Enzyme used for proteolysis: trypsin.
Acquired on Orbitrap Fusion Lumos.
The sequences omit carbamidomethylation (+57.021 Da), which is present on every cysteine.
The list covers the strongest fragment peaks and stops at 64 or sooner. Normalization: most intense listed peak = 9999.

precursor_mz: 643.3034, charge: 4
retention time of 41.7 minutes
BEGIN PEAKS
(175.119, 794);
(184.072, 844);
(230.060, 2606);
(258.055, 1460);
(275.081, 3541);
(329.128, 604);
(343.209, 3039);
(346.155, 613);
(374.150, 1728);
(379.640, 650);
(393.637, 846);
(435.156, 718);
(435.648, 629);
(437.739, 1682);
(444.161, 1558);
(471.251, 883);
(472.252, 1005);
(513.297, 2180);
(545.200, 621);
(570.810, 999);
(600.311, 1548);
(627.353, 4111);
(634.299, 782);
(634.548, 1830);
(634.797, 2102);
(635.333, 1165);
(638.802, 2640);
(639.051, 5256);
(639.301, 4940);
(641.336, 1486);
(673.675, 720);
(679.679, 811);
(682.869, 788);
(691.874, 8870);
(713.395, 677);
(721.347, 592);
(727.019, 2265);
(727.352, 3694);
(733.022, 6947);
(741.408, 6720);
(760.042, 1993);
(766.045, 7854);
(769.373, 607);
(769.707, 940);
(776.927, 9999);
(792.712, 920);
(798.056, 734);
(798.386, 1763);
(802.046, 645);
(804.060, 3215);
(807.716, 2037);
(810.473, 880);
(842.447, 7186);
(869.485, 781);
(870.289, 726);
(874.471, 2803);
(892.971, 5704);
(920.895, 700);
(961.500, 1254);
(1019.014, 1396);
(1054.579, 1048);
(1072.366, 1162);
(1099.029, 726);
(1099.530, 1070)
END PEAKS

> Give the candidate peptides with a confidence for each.
CNVCDHTMAVEIDRGVIQEPAR
P(correct): 99%

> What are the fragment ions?
y1 175.119; y3 343.209; y4 472.252; y5 600.311; y6 713.395; y8 869.485; y9²⁺ 513.297; y10²⁺ 570.810; y11²⁺ 627.353; y12²⁺ 691.874; y13²⁺ 741.408; y14²⁺ 776.927; y15²⁺ 842.447; y16²⁺ 892.971; y17²⁺ 961.500; y17³⁺ 641.336; y18²⁺ 1019.014; y18³⁺ 679.679; y19²⁺ 1099.029; y19³⁺ 733.022; y20³⁺ 766.045; y21³⁺ 804.060; b2 275.081; b3 374.150; b6²⁺ 393.637; b7²⁺ 444.161; b9²⁺ 545.200; y12-H2O²⁺ 682.869; b2-NH3 258.055; b7-NH3 870.289; b7-H2O²⁺ 435.156; b7-NH3²⁺ 435.648; b9-NH3 1072.366; b16-NH3²⁺ 920.895; a3 346.155; precursor-H2O⁴⁺ 638.802; precursor-NH3⁴⁺ 639.051; precursor-NH3⁴⁺ M+1 639.301; y19²⁺ M+1 1099.530

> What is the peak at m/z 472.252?
The ion at m/z 472.252 is y4, corresponding to the last 4 residues (EPAR), charge 1+.

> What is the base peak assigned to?
The annotation at m/z 776.927 is y14²⁺, which stands for the last 14 residues (AVEIDRGVIQEPAR), charge 2+.